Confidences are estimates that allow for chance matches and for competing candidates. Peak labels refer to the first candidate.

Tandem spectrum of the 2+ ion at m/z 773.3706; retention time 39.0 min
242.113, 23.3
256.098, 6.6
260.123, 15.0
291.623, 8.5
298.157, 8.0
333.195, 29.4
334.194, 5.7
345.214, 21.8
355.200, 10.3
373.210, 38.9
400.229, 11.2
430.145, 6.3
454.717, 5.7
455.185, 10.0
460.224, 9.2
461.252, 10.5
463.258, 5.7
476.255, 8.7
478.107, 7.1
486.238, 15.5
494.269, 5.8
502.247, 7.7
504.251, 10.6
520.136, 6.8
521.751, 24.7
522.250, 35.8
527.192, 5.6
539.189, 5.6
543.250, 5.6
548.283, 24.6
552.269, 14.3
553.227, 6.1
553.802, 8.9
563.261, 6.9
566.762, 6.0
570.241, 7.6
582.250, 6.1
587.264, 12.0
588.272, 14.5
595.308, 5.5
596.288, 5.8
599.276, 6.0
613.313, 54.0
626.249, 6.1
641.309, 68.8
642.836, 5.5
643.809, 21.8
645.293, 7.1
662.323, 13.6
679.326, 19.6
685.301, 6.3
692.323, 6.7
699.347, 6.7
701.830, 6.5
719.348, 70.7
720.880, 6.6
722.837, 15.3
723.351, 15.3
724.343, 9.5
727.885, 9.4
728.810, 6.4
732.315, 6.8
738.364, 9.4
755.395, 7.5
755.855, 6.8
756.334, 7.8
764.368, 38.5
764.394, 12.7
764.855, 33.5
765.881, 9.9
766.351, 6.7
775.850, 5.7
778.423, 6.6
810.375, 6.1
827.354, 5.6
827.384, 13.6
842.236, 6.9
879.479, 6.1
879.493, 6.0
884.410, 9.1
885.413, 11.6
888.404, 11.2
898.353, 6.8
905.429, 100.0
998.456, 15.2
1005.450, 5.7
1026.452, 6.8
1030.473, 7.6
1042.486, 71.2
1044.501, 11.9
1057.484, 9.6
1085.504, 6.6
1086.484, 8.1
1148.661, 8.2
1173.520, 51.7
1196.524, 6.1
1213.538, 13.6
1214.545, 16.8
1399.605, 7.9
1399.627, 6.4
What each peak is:
333.195  y2
461.252  y3
548.283  y4
662.323  y5
719.348  y6
905.429  y7
1042.486  y8
521.751  y8++
1173.520  y9
587.264  y9++
643.809  y10++
679.326  y11++
722.837  y12++
260.123  b3
373.210  b4
504.251  b5
641.309  b6
827.384  b7
884.410  b8
998.456  b9
1085.504  b10
543.250  b10++
1213.538  b11
1399.627  b12
645.293  y5-NH3
888.404  y7-NH3
242.113  b3-H2O
355.200  b4-H2O
486.238  b5-H2O
1196.524  b11-NH3
345.214  a4
476.255  a5
613.313  a6
1057.484  a10
764.368  parent-H2O++
764.855  parent-NH3++
455.185  internal-MHW
1214.545  b11 iso1
First choice: TSAIMHWGNSQWK
Estimated confidence: firm
Mods: none
Molecular formula: C69H100N20O19S
Monoisotopic mass: 1544.7194 Da
Share of listed intensity explained: 65%
Measured neutral mass: 1544.727 Da
Residues whose order the peaks leave open: none

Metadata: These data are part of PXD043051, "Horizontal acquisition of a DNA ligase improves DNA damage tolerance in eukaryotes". Derived from Adineta vaga. Experimental condition: material: whole animal soluble protein extract. Proteins were proteolysed with trypsin. Acquisition was done on timsTOF Pro.